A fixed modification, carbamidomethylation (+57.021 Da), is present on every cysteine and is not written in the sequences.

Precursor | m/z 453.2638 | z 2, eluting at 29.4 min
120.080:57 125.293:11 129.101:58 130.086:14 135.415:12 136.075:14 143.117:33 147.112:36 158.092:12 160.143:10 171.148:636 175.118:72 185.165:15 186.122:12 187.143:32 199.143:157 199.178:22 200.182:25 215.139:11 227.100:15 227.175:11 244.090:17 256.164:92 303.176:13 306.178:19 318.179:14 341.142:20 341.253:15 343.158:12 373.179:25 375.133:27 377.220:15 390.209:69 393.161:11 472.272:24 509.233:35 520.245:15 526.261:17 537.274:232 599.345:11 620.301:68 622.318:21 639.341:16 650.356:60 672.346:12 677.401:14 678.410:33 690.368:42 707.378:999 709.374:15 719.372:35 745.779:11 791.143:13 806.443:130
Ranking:
* VVGLFSQR (99%)
Monoisotopic mass: 904.5131 Da
Backbone bonds with an ion: 7 of 7
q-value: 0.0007
Neutral mass: 904.513 Da
Residues whose order the peaks leave open: none
Marked peaks:
imm. F	120.080
y1-NH3	158.092
a2	171.148
y1	175.118
b2	199.143
b3	256.164
y2	303.176
internal-GLF	318.179
y3-NH3	373.179
y3	390.209
y4-NH3	520.245
y4	537.274
y5	650.356
y6	707.378
y7	806.443

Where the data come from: Digested with trypsin. Recorded with HCD fragmentation (instrument: Orbitrap Exploris 480).